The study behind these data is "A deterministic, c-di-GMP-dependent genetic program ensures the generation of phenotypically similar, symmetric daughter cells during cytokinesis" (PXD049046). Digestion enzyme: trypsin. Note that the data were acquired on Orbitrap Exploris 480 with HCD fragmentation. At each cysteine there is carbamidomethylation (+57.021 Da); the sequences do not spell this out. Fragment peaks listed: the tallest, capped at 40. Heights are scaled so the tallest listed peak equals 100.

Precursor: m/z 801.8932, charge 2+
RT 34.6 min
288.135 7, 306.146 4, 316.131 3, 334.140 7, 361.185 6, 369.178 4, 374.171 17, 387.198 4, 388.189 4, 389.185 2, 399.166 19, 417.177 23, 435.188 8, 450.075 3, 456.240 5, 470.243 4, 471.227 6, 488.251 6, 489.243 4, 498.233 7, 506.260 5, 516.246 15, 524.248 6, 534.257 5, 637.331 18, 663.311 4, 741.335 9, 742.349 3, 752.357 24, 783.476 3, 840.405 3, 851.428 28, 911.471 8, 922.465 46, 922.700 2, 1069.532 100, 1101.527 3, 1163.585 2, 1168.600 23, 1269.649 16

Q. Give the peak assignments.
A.
306.146 a3+
316.131 b3-H2O+
334.140 b3+
361.185 y3+
417.177 b4-H2O+
435.188 b4+
506.260 a5+
516.246 b5-H2O+
524.248 y4+
534.257 b5+
637.331 y5+
663.311 b6-H2O+
752.357 b7+
851.428 b8+
922.465 y8+
1069.532 y9+
1168.600 y10+
1269.649 y11+

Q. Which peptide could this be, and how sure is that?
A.
1. EGFTVFAVDLYEGR - 0.99

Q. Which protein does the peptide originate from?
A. Dienelactone hydrolase (BHS09_34520, A0AAE6KW16), residues 54 to 67 (not unique: other genes encoding it, 1).

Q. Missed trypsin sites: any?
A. Zero.

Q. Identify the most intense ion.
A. m/z 1069.532 is assigned as y9+, that is, the last 9 residues (FAVDLYEGR), charge 1+.